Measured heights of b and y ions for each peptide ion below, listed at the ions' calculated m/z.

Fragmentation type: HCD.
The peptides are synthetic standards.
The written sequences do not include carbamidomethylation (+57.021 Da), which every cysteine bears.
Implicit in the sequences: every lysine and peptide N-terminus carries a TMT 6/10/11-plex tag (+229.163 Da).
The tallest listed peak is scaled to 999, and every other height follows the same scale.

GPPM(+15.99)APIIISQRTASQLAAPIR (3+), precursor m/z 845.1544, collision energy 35
175.119 999 y1
287.192 888 b1
288.203 111 y2
384.244 222 b2
385.256 222 y3
456.293 111 y4
527.330 111 y5
628.333 111 b4
656.378 111 y12++
699.370 444 b5
699.894 111 y13++
753.937 111 b12++
756.436 222 y14++
768.473 111 y7
804.461 111 b13++
812.978 444 y15++
855.505 222 y8
909.507 333 b7
918.047 555 y17++
926.542 222 y9
947.525 222 b16++
953.565 444 y18++
1004.067 111 b17++
1022.591 222 b8
1027.589 444 y10
1039.585 222 b18++
1075.104 222 b19++
1075.609 444 y20++
1124.136 222 y21++
1135.675 222 b9
1180.172 222 b21++

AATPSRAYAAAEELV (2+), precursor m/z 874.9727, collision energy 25
231.170 40 y2
301.207 60 b1
360.213 10 y3
372.244 50 b2
473.292 90 b3
559.811 30 b9++
595.330 30 b10++
630.849 60 b11++
695.370 210 b12++
759.891 669 b13++
813.478 20 b6
816.433 999 b14++
1118.616 20 b9
1189.653 20 b10
1260.690 20 b11
1276.653 60 y12
1377.701 20 y13
1389.732 10 b12
1448.738 30 y14
1518.775 20 b13

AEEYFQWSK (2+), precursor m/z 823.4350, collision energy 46
301.207 500 b1
376.276 190 y1
430.250 709 b2
463.308 230 y2
559.292 999 b3
649.387 100 y3
722.356 400 b4
777.446 30 y4
869.424 120 b5
924.514 20 y5
997.483 50 b6

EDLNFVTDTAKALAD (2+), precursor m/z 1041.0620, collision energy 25
359.213 90 b1
474.240 280 b2
587.324 90 b3
701.367 100 b4
746.461 50 y5
817.498 40 y6
846.964 360 b11++
848.435 130 b5
882.483 400 b12++
918.546 330 y7
939.025 869 b13++
947.504 200 b6
974.543 999 b14++
1033.573 120 y8
1134.620 150 y9
1163.578 280 b8
1233.689 120 y10
1335.663 40 b10
1380.757 60 y11
1494.800 50 y12
1607.884 80 y13